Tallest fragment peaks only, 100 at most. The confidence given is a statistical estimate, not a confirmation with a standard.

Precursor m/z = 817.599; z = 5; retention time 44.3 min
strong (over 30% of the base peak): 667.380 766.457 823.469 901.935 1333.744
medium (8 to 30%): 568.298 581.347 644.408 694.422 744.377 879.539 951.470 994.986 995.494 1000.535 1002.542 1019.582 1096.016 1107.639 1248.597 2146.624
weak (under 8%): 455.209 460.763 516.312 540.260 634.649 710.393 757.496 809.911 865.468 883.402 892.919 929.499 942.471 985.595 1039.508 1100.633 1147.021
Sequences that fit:
* VREPVIEPVVEDVEDSTDSSVGEEEEEDDLIKEIVR (0.90)
Mods: none; Monoisotopic mass: 4082.9543 Da; Matched intensity: 53%; Cleavages seen: 15 of 35; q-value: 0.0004; Residues whose order the peaks leave open: V1-V5, V10-T17, D18-S19, G22-E24, D29-L30, E33-R36
What each peak is: 460.763: b8^2, 516.312: y4, 581.347: b5, 634.649: y16^3, 644.408: y5, 694.422: b6, 744.377: y12^2, 757.496: y6, 823.469: b7, 892.919: y15-18^2, 901.935: y15^2, 942.471: y16-18^2, 951.470: y16^2, 985.595: y8, 994.986: y17^2, 995.494: y17^2 iso1, 1019.582: b9, 1039.508: b19-18^2, 1096.016: y19^2, 1100.633: y9

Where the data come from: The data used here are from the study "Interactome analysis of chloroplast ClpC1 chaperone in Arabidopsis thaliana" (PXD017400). The material is from Arabidopsis thaliana. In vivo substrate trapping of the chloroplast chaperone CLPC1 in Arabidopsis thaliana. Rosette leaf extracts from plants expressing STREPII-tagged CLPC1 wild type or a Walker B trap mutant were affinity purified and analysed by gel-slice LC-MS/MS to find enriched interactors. Sample conditions: material: rosette leaf, StrepTactin affinity eluate. Enzyme used for proteolysis: trypsin. Instrument used: Q Exactive.